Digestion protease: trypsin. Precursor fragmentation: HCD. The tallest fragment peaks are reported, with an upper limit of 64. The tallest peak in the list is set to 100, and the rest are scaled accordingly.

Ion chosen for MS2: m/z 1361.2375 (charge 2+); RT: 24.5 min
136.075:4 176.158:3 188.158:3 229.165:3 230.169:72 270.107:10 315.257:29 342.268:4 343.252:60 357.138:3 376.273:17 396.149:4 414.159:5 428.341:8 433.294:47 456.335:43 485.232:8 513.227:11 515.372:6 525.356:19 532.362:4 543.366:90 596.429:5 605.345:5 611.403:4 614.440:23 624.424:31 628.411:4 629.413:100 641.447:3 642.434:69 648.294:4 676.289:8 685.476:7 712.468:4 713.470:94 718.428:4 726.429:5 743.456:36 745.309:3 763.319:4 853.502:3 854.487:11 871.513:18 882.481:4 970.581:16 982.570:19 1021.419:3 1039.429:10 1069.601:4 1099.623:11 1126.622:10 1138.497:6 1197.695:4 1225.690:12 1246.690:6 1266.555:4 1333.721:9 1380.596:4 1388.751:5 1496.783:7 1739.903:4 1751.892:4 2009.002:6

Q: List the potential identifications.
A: (+229.16)-IISVAPGDSGVYSFEVQNPVGK(+229.16) (99%)

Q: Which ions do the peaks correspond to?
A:
629.41	y4
713.47	b5
543.37	b3
230.17	intact tag
642.43	b4
343.25	b1
433.29	y2
456.34	b2
743.46	y5
624.42	b4-H2O
315.26	a1
614.44	a4
982.57	b8
525.36	b3-H2O
871.51	y6
376.27	y1
970.58	y7
1225.69	b11
513.23	internal-PGDSGV
854.49	y6-NH3
1099.62	y8
270.11	internal-PGD
1126.62	b10
1333.72	y10
428.34	a2
685.48	a5
1496.78	y11
515.37	a3
1246.69	y9
2009.00	y17
726.43	y5-NH3
1388.75	b12
414.16	internal-PGDSG
1739.90	y14
1069.60	b9
532.36	y3
611.40	y4-H2O
1197.70	a11
1751.89	b15
136.08	Y immonium
357.14	internal-PGDS